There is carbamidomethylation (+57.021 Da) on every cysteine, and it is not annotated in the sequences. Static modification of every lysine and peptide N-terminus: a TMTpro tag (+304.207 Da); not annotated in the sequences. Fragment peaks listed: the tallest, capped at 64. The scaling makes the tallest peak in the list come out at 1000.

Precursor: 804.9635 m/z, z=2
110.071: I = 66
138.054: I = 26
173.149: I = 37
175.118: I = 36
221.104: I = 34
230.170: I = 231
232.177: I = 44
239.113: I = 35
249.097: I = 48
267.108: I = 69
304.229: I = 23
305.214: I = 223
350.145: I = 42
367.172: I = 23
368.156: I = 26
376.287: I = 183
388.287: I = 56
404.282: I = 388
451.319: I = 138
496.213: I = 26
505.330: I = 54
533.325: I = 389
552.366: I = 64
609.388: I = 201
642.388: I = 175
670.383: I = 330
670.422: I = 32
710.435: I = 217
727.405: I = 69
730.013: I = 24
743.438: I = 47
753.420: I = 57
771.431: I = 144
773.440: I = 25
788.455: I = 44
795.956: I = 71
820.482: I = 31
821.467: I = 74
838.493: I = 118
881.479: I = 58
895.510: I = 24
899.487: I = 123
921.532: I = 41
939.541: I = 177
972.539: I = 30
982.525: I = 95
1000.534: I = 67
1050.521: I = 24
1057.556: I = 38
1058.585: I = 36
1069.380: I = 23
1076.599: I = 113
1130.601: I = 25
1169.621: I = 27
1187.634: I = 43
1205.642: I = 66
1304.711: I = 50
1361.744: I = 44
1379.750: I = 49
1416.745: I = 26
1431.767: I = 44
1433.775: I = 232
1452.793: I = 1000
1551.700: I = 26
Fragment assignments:
451.32 → y1 +K
552.37 → y2 +T
609.39 → y3 +G
710.44 → y4 +T
838.49 → y5 +Q
939.54 → y6 +T
1076.60 → y7 +H
1205.64 → y8 +E
404.28 → b1 +V
533.33 → b2 +E
670.38 → b3 +H
771.43 → b4 +T
899.49 → b5 +Q
1000.53 → b6 +T
1057.56 → b7 +G
820.48 → y5-H2O
821.47 → y5-NH3
921.53 → y6-H2O
1058.59 → y7-H2O
1187.63 → y8-H2O
753.42 → b4-H2O
881.48 → b5-H2O
982.53 → b6-H2O
376.29 → a1
505.33 → a2
642.39 → a3
743.44 → a4
972.54 → a6
795.96 → prec-H2O²⁺
221.10 → internal HT-H2O
239.11 → internal HT
249.10 → internal EH-H2O
267.11 → internal EH
350.15 → internal EHT-H2O
367.17 → internal HTQ
368.16 → internal EHT
496.21 → internal EHTQ
110.07 → imm H
305.21 → whole tag
Possible identities:
* VEHTQTGTK	confident
Mods: only the fixed ones | Formula: C57[13C]14H119N15[15N]4O22 | Error: -0.2 ppm | Bond coverage: 8 of 8 | Source protein: Glycogen phosphorylase, liver form (Pygl, Q9ET01) | Location: 207-215 | Measured neutral mass: 1607.912 Da

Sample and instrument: The sample under study is from Mus musculus. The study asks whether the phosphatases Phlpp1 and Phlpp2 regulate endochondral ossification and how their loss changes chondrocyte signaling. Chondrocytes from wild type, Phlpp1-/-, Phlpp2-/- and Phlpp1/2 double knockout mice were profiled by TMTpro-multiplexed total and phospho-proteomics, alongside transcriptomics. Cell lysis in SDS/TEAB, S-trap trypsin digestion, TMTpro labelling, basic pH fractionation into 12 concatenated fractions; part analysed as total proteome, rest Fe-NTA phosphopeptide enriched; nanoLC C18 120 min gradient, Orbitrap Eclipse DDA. Conditions of this sample: material: chondrocytes; extract: total protein (unenriched); fraction: 02. The protein sample was treated with trypsin for digestion.